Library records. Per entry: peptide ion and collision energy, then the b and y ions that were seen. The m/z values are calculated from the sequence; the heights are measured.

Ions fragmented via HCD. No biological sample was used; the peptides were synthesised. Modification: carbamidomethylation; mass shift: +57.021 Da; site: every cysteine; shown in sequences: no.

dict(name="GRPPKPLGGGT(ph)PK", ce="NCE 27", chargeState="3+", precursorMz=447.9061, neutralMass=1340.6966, peaks=[(147.113,18,"y1"),(214.130,28,"b2"),(244.166,80,"y2"),(268.669,10,"b5²⁺"),(311.183,20,"b3"),(317.195,31,"b6²⁺"),(373.737,31,"b7²⁺"),(402.248,9,"b8²⁺"),(403.694,62,"y8²⁺"),(516.268,4,"y10²⁺"),(536.330,100,"b5"),(539.223,6,"y5"),(549.776,5,"b11²⁺"),(564.794,9,"y11²⁺"),(596.244,75,"y6"),(709.328,27,"y7"),(806.381,23,"y8")])

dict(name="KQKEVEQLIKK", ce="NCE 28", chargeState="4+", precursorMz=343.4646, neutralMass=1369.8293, peaks=[(130.102,9,"y3³⁺"),(147.113,49,"y1"),(194.650,9,"y3²⁺"),(251.192,8,"y4²⁺"),(257.161,19,"b2"),(257.653,4,"b4²⁺"),(275.208,100,"y2"),(315.221,6,"y5²⁺"),(371.708,36,"b6²⁺"),(379.742,15,"y6²⁺"),(385.256,4,"b3"),(388.292,68,"y3"),(408.915,21,"b10³⁺"),(414.919,6,"y10³⁺"),(429.276,21,"y7²⁺"),(435.738,11,"b7²⁺"),(493.798,8,"y8²⁺"),(501.376,42,"y4"),(613.367,4,"b5"),(629.434,25,"y5"),(758.477,26,"y6"),(870.468,4,"b7")])

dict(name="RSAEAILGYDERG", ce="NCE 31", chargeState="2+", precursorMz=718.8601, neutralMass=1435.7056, peaks=[(232.140,10,"y2"),(361.183,100,"y3"),(444.220,7,"b4"),(515.257,3,"b5"),(628.341,8,"b6"),(681.344,12,"b12²⁺"),(696.295,4,"y6"),(741.425,8,"b7"),(798.447,5,"b8"),(809.379,5,"y7"),(922.463,2,"y8"),(961.510,5,"b9"),(993.500,8,"y9"),(1076.537,71,"b10"),(1193.580,3,"y11"),(1205.580,6,"b11"),(1280.612,6,"y12")])

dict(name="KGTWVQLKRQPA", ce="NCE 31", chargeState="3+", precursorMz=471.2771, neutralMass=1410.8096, peaks=[(186.124,2,"b2"),(187.108,11,"y2"),(300.185,2,"y5²⁺"),(356.727,3,"y6²⁺"),(420.756,3,"y7²⁺"),(470.290,6,"y8²⁺"),(471.267,100,"y4"),(473.251,5,"b4"),(549.333,5,"b9²⁺"),(563.330,8,"y9²⁺"),(572.319,6,"b5"),(599.362,16,"y5"),(613.362,2,"b10²⁺"),(613.854,12,"y10²⁺"),(642.365,55,"y11²⁺"),(700.378,2,"b6"),(712.446,13,"y6"),(840.505,10,"y7"),(939.573,3,"y8")])

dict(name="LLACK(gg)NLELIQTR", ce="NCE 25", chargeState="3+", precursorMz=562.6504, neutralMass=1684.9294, peaks=[(175.119,2,"y1"),(227.175,35,"b2"),(259.158,3,"y4²⁺"),(276.167,8,"y2"),(298.213,6,"b3"),(315.700,4,"y5²⁺"),(404.225,36,"y3"),(407.716,3,"b6²⁺"),(436.764,1,"y7²⁺"),(458.243,3,"b4"),(464.258,5,"b7²⁺"),(517.309,47,"y4"),(528.779,10,"b8²⁺"),(585.321,7,"b9²⁺"),(614.854,10,"y9²⁺"),(630.393,64,"y5"),(641.863,1,"b10²⁺"),(694.869,19,"y10²⁺"),(700.381,4,"b5"),(730.388,100,"y11²⁺"),(759.436,46,"y6"),(786.930,21,"y12²⁺"),(814.424,9,"b6"),(872.520,7,"y7"),(927.508,4,"b7"),(986.563,7,"y8"),(1056.551,12,"b8"),(1169.635,6,"b9"),(1228.701,2,"y9")])

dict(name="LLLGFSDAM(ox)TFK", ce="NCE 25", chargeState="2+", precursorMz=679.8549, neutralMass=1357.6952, peaks=[(147.113,3,"y1"),(227.175,100,"b2"),(294.181,2,"y2"),(340.259,13,"b3"),(395.229,3,"y3"),(397.281,7,"b4"),(481.718,9,"y8²⁺"),(510.229,1,"y9²⁺"),(542.264,2,"y4"),(544.349,5,"b5"),(566.771,49,"y10²⁺"),(613.301,6,"y5"),(623.313,6,"y11²⁺"),(728.328,8,"y6"),(815.360,28,"y7"),(962.429,14,"y8"),(1019.450,46,"y9"),(1132.534,35,"y10"),(1245.618,1,"y11")])

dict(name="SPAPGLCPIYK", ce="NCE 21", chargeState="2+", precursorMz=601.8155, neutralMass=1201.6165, peaks=[(147.113,3,"y1"),(185.092,27,"b2"),(256.129,63,"b3"),(310.176,5,"y2"),(353.182,3,"b4"),(474.255,92,"y8²⁺"),(509.773,59,"y9²⁺"),(520.313,7,"y4"),(523.287,4,"b6"),(558.299,14,"y10²⁺"),(680.344,6,"y5"),(683.318,2,"b7"),(850.449,10,"y7"),(893.455,3,"b9"),(947.502,100,"y8"),(1018.539,21,"y9"),(1056.518,3,"b10")])

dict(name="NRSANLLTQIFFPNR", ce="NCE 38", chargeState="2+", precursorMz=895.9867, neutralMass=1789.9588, peaks=[(175.119,100,"y1"),(271.151,28,"b2"),(386.215,74,"y3"),(533.283,28,"y4"),(656.347,43,"b6"),(680.352,49,"y5"),(838.965,22,"y14²⁺"),(870.479,18,"b8"),(921.494,21,"y7"),(998.538,35,"b9"),(1022.542,52,"y8"),(1135.626,38,"y9"),(1258.690,46,"b11"),(1520.822,31,"y13")])

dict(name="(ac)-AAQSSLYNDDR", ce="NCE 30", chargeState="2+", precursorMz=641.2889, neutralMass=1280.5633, peaks=[(175.119,40,"y1"),(185.092,44,"b2"),(290.146,42,"y2"),(313.151,33,"b3"),(400.183,19,"b4"),(405.173,7,"y3"),(519.216,32,"y4"),(549.247,2,"y9²⁺"),(682.279,82,"y5"),(795.363,36,"y6"),(882.395,61,"y7"),(969.427,100,"y8"),(1097.486,7,"y9"),(1168.523,2,"y10")])